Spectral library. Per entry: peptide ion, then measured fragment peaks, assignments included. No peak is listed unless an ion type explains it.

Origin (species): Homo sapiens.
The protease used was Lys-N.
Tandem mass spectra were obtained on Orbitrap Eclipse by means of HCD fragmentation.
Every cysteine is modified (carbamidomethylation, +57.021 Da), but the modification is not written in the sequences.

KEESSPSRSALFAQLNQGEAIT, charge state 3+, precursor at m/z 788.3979
120.065 14 y1
120.081 16 imm. F
157.134 14 int AL-CO
185.128 12 int AL
187.071 16 int GE
200.102 8 int AQ
201.087 11 int EA
215.138 9 y2-H2O
233.150 20 y2
240.134 9 b2-H2O
243.108 8 int NQ
258.109 13 int GEA
356.190 7 int QLN
586.794 17 b11++
660.336 38 b12++
695.850 40 b13++
759.882 100 b14++
816.417 63 b15++
864.924 17 b16-NH3++
873.445 59 b16++
937.474 18 b17++
937.977 26 b17++ iso1
965.972 15 b18++
966.478 32 b18++ iso1
1021.997 16 b19-NH3++
1030.512 53 b19++
1057.514 25 b20-NH3++
1066.016 49 b20++
1319.667 11 b12
1390.683 10 b13
1518.751 14 b14
Estimated confidence: 99%

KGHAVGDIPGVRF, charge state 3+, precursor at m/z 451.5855
120.081 4 imm. F
155.081 2 int PG
209.104 2 int HA
247.148 3 b5++
266.124 4 int GHA
286.138 2 int GDI
288.168 43 y5++
305.163 3 y2-NH3
323.182 4 b3
324.657 9 b7-NH3++
333.171 21 b7++
394.220 8 b4
410.250 4 int PGVR
421.257 3 y3
478.275 41 y4
493.291 5 b5
550.309 5 b6
558.301 8 y5-NH3
575.329 100 y5
647.329 6 b7-H2O
665.335 47 b7
688.406 3 y6
778.419 11 b8
Estimated confidence: 99%

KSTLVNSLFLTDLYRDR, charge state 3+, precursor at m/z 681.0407
120.081 18 imm. F
136.076 4 imm. Y
175.119 24 y1
187.145 5 int TL-CO
197.128 4 int TL-H2O
198.123 10 b2-H2O
215.139 6 int TL
216.135 5 b2
317.184 3 b3
361.700 12 y5++
402.270 4 a4
430.264 3 b4
529.333 4 b5
599.815 7 y9++
656.363 4 y10++
675.036 9 p-H2O+++
675.366 12 p-NH3+++
699.871 16 y11++
704.380 3 y5-H2O
705.369 6 y5-NH3
722.397 13 y5
730.405 4 b7
748.382 7 y12-NH3++
756.892 43 y12++
806.426 50 y13++
820.394 5 y6-NH3
837.411 4 y6
862.969 32 y14++
904.496 8 y15-H2O++
904.983 8 y15-NH3++
913.493 56 y15++
921.456 8 y7-NH3
934.006 3 b16++
938.471 4 y7
948.006 11 y16-H2O++
957.008 100 y16++
1034.531 6 y8-NH3
1181.596 7 y9-NH3
1198.640 4 y9
1495.758 3 y12-NH3
Estimated confidence: 99%